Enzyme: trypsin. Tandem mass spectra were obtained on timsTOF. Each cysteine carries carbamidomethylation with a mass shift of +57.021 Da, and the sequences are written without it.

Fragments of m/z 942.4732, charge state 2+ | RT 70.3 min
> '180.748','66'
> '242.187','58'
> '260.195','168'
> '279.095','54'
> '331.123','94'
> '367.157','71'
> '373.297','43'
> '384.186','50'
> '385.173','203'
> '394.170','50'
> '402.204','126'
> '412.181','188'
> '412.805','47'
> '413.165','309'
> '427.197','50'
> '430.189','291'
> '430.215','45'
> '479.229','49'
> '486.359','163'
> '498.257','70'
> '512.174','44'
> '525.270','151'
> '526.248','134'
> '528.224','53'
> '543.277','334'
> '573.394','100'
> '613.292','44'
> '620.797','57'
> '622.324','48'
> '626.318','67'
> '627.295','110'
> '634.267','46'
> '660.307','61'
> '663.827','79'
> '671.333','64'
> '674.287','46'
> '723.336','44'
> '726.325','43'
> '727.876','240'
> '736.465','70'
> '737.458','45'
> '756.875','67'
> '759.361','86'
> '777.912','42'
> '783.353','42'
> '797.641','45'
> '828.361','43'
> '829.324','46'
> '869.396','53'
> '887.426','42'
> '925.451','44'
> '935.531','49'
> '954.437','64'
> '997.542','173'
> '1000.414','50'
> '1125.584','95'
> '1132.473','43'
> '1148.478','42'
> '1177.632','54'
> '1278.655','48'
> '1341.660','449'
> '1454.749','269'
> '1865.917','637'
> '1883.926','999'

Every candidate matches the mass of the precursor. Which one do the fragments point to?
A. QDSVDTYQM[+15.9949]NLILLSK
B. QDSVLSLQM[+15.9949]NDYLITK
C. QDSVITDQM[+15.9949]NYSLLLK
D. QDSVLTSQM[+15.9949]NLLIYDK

QDSVITDQM[+15.9949]NYSLLLK, candidate C. How many b and y ions match? 5 for A, 7 for B, 16 for C and 7 for D.

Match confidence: 99%
Peaks accounted for: {"y_2": 260.20, "y_4": 486.36, "y_5": 573.39, "y_6": 736.47, "y_8": 997.54, "y_9": 1125.58, "y_11": 1341.66, "y_11++": 671.33, "y_12": 1454.75, "y_12++": 727.88, "b_3": 331.12, "b_4": 430.19, "b_5": 543.28, "b_7": 759.36, "b_8": 887.43, "b_10": 1148.48, "y_2-H2O": 242.19, "b_4-H2O": 412.18, "b_4-NH3": 413.17, "b_5-H2O": 525.27, "b_5-NH3": 526.25, "b_6-H2O": 626.32, "b_6-NH3": 627.30, "b_8-H2O": 869.40, "p": 1883.93, "int M[+15.9949]NYS": 512.17}